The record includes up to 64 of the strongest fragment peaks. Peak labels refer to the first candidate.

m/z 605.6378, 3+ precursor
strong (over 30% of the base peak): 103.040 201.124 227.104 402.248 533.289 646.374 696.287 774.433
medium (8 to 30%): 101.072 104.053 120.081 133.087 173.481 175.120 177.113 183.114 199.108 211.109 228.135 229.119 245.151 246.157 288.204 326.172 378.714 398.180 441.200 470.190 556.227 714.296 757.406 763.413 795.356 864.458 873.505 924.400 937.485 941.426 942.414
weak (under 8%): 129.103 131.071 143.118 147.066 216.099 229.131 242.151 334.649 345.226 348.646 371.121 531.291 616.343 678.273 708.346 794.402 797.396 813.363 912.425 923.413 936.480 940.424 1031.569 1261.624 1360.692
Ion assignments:
y1 +R	175.120
y2 +A	246.157
y3 +V	345.226
y4 +G	402.248
y5 +M	533.289
y6 +I	646.374
y7 +Q	774.433
y8 +V	873.505
y10 +GT	1031.569
y12 +DD	1261.624
y13 +V	1360.692
b2 +EV	229.119
b3 +P	326.172
b9	942.414
y2-NH3	229.131
y7-NH3	757.406
b2-H2O	211.109
b9-H2O	924.400
a2	201.124
int PE-CO	199.108
int PE	227.104
int VQ	228.135
int QI	242.151
int PEVD	441.200
int PEVDD	556.227
imm Q	101.072
imm M	104.053
Matches: {"EVPEVDDGTVQIMGVAR": 0.99}
Mods: none
Molecular formula: C76H127N21O28S
Monoisotopic mass: 1813.8880 Da
Precursor error: +2.0 ppm
Explained intensity: 62%
Backbone bonds with an ion: 13 of 16
Protein: Transcription termination/antitermination protein NusA (nusA, Q72EQ9)
Precursor neutral mass: 1813.892 Da

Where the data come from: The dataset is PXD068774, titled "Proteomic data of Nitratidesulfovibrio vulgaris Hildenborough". Sample origin: Nitratidesulfovibrio vulgaris str. Hildenborough. Conditions of this sample: strain: Hildenborough DSM 644; material: whole cell pellet; treatment: no sulfamethoxazole; dose: 0 µM; medium: hydrogen, acetate, sulfate; time: day 31, late stationary phase; extract: tryptic digest of crude extract. The sample was digested using trypsin. Instrument: Orbitrap Fusion; fragmentation: HCD.